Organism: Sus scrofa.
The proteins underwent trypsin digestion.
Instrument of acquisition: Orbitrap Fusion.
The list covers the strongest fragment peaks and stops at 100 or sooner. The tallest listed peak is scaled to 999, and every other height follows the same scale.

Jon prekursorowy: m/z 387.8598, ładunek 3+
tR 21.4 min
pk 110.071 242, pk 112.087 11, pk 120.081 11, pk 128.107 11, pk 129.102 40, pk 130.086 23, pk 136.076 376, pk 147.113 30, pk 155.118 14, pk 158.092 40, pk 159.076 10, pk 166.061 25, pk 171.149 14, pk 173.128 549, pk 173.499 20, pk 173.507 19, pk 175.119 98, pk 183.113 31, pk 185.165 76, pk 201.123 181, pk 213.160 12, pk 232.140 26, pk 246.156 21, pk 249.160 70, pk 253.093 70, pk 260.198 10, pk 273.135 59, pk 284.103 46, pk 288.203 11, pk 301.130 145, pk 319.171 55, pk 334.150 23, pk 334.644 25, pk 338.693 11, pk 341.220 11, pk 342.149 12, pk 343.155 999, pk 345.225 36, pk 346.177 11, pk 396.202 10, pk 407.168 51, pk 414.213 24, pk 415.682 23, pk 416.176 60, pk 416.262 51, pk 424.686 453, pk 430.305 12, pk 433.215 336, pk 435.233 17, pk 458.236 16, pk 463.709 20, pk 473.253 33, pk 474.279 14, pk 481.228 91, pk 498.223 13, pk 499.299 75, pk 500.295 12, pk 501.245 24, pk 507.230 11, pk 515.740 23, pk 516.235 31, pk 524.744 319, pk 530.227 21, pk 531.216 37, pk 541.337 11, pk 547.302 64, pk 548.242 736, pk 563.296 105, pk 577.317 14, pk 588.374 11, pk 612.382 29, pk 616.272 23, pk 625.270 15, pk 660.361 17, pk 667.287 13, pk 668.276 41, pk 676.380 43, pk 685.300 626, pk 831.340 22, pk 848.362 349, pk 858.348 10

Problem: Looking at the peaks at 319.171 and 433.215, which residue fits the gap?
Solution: The residue mass of asparagine (N) is 114.043, which matches the gap of 114.044.

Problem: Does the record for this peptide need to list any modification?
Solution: None to report.

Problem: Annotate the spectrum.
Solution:
y1 +R 175.12
y2 +G 232.14
y3 +S 319.17
y4 +N 433.22
y5 +D 548.24
y6 +H 685.30
y6 2+ 343.16
y7 +Y 848.36
y7 2+ 424.69
y8 2+ +L 481.23
y9 2+ +S 524.74
b2 +IS 201.12
y1-NH3 158.09
y5-H2O 530.23
y5-NH3 531.22
y6-H2O 667.29
y6-NH3 668.28
y6-H2O 2+ 334.15
y6-NH3 2+ 334.64
y7-NH3 831.34
y7-H2O 2+ 415.68
y7-NH3 2+ 416.18
y9-H2O 2+ 515.74
y9-NH3 2+ 516.24
b2-H2O 183.11
a2 173.13
int. HD 253.09
int. YH-CO 273.14
int. YH 301.13
int. LYH 414.21
int. SLYH 501.25
imm. H 110.07
imm. R-NH3 112.09
imm. Y 136.08

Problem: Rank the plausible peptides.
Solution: ISLYHDNSGR, 99%

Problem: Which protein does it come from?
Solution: Myotilin (MYOT, A0A8D1LJR6), residues 534 to 543 (shared; other genes: 6).

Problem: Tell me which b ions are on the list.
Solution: b2.

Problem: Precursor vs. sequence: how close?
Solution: The theoretical m/z is 387.8598, which gives an error of +0.1 ppm.